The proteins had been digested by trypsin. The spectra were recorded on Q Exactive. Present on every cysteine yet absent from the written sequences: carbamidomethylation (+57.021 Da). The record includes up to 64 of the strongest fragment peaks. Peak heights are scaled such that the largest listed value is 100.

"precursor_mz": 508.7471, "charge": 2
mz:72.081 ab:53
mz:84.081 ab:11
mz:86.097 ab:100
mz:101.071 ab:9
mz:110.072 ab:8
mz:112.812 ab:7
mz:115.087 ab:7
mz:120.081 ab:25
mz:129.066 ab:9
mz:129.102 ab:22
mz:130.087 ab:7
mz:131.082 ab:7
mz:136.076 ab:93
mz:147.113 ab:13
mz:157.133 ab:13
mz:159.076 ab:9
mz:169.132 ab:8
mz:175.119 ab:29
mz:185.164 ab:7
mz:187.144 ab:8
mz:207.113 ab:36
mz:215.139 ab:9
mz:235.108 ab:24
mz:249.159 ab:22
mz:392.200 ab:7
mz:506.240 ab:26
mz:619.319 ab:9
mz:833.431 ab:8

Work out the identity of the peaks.
175.119 is y1 | 506.240 is y4 | 619.319 is y5 | 235.108 is b2 | 207.113 is a2 | 86.097 is Imm-L/I | 136.076 is Imm-Y

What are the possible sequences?
- YAYIAMER	95%

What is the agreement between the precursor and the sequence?
That is an error of -0.1 ppm, since the calculated m/z is 508.7471.

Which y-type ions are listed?
y1, y4 and y5.

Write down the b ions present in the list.
b2.